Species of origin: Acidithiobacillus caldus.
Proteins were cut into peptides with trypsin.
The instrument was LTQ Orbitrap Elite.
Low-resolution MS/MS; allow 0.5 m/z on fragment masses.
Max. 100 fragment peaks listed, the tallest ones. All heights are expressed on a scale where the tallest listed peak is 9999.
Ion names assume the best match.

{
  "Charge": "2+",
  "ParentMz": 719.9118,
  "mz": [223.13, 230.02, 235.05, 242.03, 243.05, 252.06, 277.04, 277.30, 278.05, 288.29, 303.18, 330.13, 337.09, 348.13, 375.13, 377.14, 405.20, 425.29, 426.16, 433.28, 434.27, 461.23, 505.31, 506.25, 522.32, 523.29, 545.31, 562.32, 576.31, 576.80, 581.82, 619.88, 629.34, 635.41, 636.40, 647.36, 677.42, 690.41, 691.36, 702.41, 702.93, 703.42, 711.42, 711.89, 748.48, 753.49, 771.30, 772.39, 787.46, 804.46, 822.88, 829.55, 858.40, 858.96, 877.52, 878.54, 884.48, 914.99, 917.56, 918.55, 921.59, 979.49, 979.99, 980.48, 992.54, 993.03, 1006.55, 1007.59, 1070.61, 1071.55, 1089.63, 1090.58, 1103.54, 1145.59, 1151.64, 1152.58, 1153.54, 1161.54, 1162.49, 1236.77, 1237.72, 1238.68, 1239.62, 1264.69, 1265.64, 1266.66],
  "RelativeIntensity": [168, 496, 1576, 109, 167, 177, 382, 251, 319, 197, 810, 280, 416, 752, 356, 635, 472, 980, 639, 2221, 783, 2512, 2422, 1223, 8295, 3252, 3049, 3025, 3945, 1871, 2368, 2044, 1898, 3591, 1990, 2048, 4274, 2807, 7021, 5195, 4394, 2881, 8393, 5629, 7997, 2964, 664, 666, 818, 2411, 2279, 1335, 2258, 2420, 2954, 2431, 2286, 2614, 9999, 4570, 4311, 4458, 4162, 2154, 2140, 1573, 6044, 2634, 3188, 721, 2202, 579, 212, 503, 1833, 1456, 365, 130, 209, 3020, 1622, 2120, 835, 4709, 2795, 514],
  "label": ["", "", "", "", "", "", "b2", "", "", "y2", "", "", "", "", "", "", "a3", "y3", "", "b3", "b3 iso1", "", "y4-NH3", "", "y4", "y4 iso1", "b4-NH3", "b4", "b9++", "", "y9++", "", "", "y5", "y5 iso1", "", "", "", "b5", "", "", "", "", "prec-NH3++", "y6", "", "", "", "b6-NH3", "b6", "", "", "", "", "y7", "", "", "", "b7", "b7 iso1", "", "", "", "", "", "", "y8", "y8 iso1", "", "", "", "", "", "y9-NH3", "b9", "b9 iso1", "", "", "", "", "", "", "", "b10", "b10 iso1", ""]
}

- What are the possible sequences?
  LYREEILPHIR (very strong)

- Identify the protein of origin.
  Ketol-acid reductoisomerase (NADP(+)) (ilvC, A0A1E7YUT8), residues 88 to 98.